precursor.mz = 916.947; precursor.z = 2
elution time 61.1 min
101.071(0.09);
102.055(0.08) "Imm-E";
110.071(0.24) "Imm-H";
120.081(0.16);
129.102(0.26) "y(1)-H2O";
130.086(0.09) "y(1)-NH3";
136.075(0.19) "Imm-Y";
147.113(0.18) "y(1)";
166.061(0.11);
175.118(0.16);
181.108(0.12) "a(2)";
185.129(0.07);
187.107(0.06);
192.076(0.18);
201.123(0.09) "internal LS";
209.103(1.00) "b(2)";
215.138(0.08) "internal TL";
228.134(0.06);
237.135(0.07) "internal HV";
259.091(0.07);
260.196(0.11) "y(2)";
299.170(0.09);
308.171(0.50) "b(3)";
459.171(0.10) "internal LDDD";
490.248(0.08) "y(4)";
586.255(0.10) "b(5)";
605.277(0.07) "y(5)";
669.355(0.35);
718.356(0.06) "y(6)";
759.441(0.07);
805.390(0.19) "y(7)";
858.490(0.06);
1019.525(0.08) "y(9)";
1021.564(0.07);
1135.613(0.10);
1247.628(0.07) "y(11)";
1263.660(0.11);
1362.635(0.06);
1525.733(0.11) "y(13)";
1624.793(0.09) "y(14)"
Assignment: AHVYDVETLSLDDDLK (confidence 99%)
Modified residues: none | Calculated mass: 1831.8840 Da | Share of listed intensity explained: 68% | Cleavages seen: 10 of 15 | Species: Drosophila melanogaster | Precursor neutral mass: 1831.879 Da

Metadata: The sample originates from Drosophila melanogaster. Digested with trypsin. These are HCD spectra acquired on Q Exactive.